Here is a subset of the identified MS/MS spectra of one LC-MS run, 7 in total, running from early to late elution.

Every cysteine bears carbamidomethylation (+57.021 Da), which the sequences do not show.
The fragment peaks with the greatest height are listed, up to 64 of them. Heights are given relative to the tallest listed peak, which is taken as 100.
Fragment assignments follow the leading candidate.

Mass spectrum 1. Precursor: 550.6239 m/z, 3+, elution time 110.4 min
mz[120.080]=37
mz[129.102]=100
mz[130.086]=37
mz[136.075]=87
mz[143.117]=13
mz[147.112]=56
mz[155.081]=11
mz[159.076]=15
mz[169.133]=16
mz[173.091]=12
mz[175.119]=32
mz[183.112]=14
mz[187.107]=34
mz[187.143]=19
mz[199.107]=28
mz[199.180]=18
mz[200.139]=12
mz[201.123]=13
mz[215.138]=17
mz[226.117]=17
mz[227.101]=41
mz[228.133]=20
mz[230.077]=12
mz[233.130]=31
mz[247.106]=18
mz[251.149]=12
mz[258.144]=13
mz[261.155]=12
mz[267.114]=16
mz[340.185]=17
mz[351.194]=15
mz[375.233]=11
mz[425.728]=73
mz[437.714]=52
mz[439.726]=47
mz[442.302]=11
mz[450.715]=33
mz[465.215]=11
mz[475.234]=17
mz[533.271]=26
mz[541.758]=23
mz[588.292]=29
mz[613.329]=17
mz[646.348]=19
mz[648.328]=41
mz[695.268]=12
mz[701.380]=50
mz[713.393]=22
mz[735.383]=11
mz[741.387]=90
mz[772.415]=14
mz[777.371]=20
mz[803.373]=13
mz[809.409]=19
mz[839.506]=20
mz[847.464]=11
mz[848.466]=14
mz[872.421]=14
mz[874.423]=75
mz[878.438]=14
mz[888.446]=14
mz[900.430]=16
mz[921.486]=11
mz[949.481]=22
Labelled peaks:
y1-H2O 129.102
y1-NH3 130.086
y1 147.112
y3-NH3++ 173.091
a2 201.123
y2 261.155
int. PEL 340.185
y6++ 351.194
b8++ 439.726
b11++ 588.292
b5 613.329
y6 701.380
a7 713.393
b7 741.387
y7 772.415
b8 878.438
a9 921.486
b9 949.481
Plausible peptides:
1. IDRLDGAHAPELTNK - 0.99
Mass error: -2.1 ppm; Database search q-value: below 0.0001

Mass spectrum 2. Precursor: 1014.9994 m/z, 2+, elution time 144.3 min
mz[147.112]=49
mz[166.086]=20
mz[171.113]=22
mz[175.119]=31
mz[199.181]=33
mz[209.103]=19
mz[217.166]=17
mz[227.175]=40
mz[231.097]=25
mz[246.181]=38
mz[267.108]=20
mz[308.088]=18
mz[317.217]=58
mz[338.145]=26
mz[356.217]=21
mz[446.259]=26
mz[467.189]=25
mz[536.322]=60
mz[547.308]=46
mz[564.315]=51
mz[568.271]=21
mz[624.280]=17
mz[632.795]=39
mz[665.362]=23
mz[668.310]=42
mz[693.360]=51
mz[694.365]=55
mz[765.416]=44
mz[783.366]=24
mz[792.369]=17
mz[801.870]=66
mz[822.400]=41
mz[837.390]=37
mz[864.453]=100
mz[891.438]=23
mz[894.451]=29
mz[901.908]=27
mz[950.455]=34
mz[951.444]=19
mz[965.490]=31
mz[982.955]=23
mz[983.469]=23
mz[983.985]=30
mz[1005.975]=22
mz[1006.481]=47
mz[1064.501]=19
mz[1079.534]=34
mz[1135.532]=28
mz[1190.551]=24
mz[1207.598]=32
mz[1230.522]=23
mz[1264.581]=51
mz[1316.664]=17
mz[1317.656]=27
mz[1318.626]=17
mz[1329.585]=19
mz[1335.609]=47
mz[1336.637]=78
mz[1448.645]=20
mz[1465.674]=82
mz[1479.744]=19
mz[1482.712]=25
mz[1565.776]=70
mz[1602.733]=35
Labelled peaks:
y1 147.112
int. AV 171.113
a2 199.181
int. AH 209.103
b2 227.175
int. TE 231.097
y2 246.181
int. HE 267.108
y3 317.217
int. EAH 338.145
b3 356.217
y4 446.259
int. EAHE 467.189
y5 547.308
b5 564.315
b10++ 568.271
b11-NH3++ 624.280
b11++ 632.795
a6 665.362
b12++ 668.310
b6 693.360
y6 694.365
y7 765.416
b14-H2O++ 783.366
b14++ 792.369
y14++ 801.870
b7 822.400
y15++ 837.390
y8 894.451
y16++ 901.908
b8 950.455
y9 965.490
parent-NH3++ 1006.481
b9 1064.501
y10 1079.534
b10 1135.532
y11-NH3 1190.551
y11 1207.598
b11 1264.581
y12-H2O 1318.626
b12 1335.609
y12 1336.637
y13-NH3 1448.645
y13 1465.674
y14 1602.733
Plausible peptides:
1. LLEAHEEQNAEAFTEAVK - 0.99
Mass error: +2.1 ppm; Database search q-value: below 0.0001

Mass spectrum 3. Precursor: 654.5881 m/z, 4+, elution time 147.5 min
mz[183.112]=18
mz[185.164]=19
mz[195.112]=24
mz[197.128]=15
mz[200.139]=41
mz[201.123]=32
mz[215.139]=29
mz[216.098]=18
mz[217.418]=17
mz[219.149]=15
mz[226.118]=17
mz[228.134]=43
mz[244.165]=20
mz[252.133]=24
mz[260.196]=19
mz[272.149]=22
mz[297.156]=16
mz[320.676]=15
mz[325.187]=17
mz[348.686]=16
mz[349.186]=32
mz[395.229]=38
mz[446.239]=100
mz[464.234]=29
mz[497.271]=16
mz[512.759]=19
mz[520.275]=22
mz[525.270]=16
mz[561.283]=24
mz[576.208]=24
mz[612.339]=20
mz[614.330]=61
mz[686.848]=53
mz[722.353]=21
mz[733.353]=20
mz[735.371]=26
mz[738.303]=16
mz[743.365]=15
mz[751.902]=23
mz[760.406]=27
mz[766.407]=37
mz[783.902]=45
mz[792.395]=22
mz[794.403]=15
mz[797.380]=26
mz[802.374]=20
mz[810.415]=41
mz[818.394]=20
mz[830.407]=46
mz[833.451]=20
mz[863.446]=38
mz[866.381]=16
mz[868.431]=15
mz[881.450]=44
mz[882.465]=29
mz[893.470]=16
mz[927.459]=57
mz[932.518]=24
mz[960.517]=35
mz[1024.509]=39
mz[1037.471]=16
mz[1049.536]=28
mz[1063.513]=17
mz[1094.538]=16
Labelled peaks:
int. GAP 226.118
a3 228.134
int. PPG 252.133
int. GAPA 297.156
int. GPVA 325.187
int. PPPG 349.186
int. PPPPG 446.239
y8++ 464.234
b6 497.271
y9++ 512.759
y10++ 561.283
y13++ 686.848
y6 733.353
y14++ 735.371
y15-CH4SO++ 751.902
y7-CH4SO 766.407
y15++ 783.902
b11-H2O 792.395
b11 810.415
y7 830.407
b12 881.450
y8 927.459
y9-CH4SO 960.517
y9 1024.509
b14 1049.536
Plausible peptides:
1. TGPVAAAAGGGAPAPPPPGPPPPPM[Oxidation]DLNK - 0.90
Mass error: +0.7 ppm; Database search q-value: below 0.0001

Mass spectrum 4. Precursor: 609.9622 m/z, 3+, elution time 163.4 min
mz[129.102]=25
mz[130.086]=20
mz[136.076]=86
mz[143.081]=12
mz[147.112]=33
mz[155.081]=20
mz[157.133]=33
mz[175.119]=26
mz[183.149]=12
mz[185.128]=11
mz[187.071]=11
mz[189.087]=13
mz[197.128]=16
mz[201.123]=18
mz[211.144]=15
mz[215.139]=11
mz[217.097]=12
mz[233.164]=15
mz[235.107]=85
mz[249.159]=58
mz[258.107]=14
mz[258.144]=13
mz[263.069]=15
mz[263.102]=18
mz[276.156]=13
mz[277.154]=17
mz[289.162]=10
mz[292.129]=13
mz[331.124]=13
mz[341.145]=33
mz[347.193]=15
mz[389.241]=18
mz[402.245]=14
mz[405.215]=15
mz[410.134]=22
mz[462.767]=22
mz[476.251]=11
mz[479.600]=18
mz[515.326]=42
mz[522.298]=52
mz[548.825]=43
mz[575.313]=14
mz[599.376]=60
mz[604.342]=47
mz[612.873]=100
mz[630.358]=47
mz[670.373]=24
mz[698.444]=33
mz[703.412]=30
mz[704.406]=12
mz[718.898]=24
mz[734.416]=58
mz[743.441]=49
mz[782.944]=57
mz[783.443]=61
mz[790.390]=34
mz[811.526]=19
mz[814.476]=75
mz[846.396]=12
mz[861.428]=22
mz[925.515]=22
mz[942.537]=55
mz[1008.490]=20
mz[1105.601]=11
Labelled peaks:
y1-H2O 129.102
y1-NH3 130.086
y1 147.112
b2 189.087
y2-H2O 258.144
y2 276.156
y3 347.193
y5 575.313
y7 790.390
y8 861.428
y9 1008.490
Plausible peptides:
1. STGEAFVQFASQDIAEK - 0.90
Mass error: -2.1 ppm; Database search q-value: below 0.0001

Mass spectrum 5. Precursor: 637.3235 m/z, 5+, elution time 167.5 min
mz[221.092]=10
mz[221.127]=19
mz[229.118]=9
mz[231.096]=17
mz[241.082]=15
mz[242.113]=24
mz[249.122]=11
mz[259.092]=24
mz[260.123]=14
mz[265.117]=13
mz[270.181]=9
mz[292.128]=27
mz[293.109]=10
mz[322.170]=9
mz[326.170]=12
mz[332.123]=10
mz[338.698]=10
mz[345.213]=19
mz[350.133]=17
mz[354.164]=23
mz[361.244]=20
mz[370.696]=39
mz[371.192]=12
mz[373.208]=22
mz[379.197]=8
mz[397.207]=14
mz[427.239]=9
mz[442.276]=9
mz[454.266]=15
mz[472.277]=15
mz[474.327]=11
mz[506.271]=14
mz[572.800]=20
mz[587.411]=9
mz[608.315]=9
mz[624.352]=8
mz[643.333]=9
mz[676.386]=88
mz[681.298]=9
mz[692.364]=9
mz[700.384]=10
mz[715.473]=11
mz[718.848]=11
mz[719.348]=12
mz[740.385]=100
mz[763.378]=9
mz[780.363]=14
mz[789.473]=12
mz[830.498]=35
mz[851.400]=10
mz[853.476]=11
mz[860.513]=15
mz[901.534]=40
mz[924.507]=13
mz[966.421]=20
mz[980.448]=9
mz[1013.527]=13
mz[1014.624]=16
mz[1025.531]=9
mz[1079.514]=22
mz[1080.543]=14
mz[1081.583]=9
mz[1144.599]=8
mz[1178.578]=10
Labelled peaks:
b3-H2O 242.113
b3 260.123
int. GIV 270.181
int. GYA 292.128
y5++ 322.170
int. YEG-H2O 332.123
y6-CH4SO++ 338.698
a4 345.213
int. YEG 350.133
y6++ 370.696
b4 373.208
y7++ 427.239
y4-CH4SO 442.276
b5-H2O 454.266
b5 472.277
y4 506.271
y10++ 572.800
y5 643.333
y6-CH4SO 676.386
b7 700.384
y12++ 718.848
y12++ 13C 719.348
y6 740.385
y7-CH4SO 789.473
y7 853.476
y8-CH4SO 860.513
y8 924.507
y10 1144.599
Plausible peptides:
1. TTGIVLDAGDGVTHNVPVYEGYALPHAIM[Oxidation]R - 0.90
Mass error: -1.7 ppm; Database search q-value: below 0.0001
Probably co-isolated: EELADQLLTLK/2 at m/z 636.86, with b2 259.092, y3 361.244, y4 474.327, y5 587.411, y6 715.473, y7 830.498, y8 901.534, y9 1014.624

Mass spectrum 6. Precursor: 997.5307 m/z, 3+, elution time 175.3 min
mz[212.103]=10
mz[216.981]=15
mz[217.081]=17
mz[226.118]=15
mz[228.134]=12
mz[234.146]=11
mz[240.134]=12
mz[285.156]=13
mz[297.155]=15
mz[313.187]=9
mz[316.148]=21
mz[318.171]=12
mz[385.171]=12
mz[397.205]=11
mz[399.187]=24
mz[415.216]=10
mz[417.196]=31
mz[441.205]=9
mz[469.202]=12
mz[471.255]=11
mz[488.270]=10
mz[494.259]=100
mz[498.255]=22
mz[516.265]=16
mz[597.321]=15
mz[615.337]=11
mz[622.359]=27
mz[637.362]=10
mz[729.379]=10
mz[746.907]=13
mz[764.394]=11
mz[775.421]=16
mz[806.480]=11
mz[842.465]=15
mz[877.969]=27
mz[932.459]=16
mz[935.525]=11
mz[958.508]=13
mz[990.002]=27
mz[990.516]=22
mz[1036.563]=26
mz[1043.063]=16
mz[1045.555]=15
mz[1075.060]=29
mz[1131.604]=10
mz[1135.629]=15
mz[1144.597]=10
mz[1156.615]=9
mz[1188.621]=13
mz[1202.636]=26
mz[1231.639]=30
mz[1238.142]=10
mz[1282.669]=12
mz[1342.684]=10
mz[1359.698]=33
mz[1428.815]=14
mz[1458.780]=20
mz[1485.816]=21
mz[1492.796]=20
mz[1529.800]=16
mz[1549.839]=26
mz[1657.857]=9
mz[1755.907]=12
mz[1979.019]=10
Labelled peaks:
int. TD 217.081
int. NI 228.134
y2 234.146
int. NIG 285.156
int. VVN 313.187
int. TDV 316.148
y3 397.205
b4-H2O 399.187
int. TDVV 415.216
b4 417.196
a5 488.270
y4 494.259
b5-H2O 498.255
b5 516.265
b6-H2O 597.321
b6 615.337
y5 622.359
b7 729.379
y13++ 746.907
y14++ 775.421
y7 806.480
b8 842.465
y8 935.525
y19++ 990.002
y9 1036.563
y21-CH4SO++ 1043.063
y21++ 1075.060
y22++ 1131.604
y10 1135.629
y23++ 1188.621
y24++ 1238.142
y11 1282.669
y13-CH4SO 1428.815
y13 1492.796
y14 1549.839
y19 1979.019
Plausible peptides:
1. SITDVVNIGIGGSDLGPLM[Oxidation]VTEALKPYSK - 0.98
Mass error: +0.7 ppm; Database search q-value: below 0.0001

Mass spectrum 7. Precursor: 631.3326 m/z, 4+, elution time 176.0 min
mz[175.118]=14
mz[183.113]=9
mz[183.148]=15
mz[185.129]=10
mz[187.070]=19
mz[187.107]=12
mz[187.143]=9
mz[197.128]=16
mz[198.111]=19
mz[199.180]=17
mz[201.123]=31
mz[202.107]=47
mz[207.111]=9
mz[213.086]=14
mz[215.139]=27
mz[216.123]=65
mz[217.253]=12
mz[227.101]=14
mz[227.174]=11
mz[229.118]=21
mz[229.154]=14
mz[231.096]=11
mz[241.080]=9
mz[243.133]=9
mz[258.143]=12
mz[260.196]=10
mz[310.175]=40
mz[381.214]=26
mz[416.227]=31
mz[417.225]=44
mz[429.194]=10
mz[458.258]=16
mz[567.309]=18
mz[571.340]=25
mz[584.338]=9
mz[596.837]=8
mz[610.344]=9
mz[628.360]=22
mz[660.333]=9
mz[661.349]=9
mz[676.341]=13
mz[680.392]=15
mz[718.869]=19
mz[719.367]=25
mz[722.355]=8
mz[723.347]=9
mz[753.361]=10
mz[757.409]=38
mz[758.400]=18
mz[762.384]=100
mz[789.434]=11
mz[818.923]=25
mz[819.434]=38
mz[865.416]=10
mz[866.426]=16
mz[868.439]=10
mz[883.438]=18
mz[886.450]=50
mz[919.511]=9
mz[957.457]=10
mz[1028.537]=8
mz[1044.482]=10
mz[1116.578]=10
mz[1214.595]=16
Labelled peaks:
int. SVA 258.143
y2 310.175
y3 381.214
int. ELGE 429.194
b4 458.258
y5 567.309
b5 571.340
y10++ 596.837
b6-H2O 610.344
b6 628.360
y11++ 661.349
y6 680.392
y12++ 718.869
y12++ 13C 719.367
b7 757.409
y13++ 762.384
y14++ 818.923
b15++ 865.416
b8-H2O 868.439
y15++ 883.438
b8 886.450
Plausible peptides:
1. KVTELGEELSDEERNLLSVAYK - 0.99
Mass error: +4.0 ppm; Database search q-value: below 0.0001

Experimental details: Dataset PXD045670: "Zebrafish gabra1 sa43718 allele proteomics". The biological source of the sample is Danio rerio. TCA precipitation, PreOmics iST tryptic digestion, C18 nanoLC (180 min gradient), Q Exactive Plus DDA top10 positive mode, label-free spectral counts. The sample: material: whole brain homogenate. Cleavage enzyme: trypsin.